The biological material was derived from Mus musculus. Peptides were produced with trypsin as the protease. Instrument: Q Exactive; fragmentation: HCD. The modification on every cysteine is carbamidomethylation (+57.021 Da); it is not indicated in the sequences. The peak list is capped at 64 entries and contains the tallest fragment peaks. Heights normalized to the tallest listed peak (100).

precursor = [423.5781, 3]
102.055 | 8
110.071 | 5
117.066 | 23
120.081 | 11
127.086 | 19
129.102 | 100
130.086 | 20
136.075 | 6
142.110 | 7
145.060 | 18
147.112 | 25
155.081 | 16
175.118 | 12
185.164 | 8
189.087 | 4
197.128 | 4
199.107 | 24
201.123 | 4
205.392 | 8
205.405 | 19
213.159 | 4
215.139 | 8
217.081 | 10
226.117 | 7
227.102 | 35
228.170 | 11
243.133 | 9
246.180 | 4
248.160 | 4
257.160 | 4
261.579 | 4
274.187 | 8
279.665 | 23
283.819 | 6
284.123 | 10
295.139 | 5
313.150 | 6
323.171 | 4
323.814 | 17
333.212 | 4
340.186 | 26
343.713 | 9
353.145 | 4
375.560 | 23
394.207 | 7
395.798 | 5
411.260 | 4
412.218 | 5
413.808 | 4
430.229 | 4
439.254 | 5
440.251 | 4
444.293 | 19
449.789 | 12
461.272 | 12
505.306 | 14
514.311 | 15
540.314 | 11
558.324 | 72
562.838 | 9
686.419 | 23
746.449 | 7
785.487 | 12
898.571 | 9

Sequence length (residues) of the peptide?
It contains 13 residues.

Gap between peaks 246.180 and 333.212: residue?
The gap amounts to 87.032; the matching residue is serine (S) at residue mass 87.032.

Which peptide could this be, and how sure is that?
SGPELVKPGASVK (99%)

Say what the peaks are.
immonium E at 102.055; a2 at 117.066; y1-18 at 129.102; y1-17 at 130.086; b2 at 145.060; y1 at 147.112; internal PGA at 226.117; y2-18 at 228.170; y2 at 246.180; y6(2+) at 279.665; internal GPE at 284.123; internal PGAS at 313.150; y3 at 333.212; internal PEL at 340.186; y7(2+) at 343.713; b4-18 at 353.145; y11(3+) at 375.560; internal PGASV at 412.218; internal PELV at 439.254; y9(2+) at 449.789; y5 at 461.272; y10-18(2+) at 505.306; y10(2+) at 514.311; y6-18 at 540.314; y6 at 558.324; y11(2+) at 562.838; y7 at 686.419; y8 at 785.487; y9 at 898.571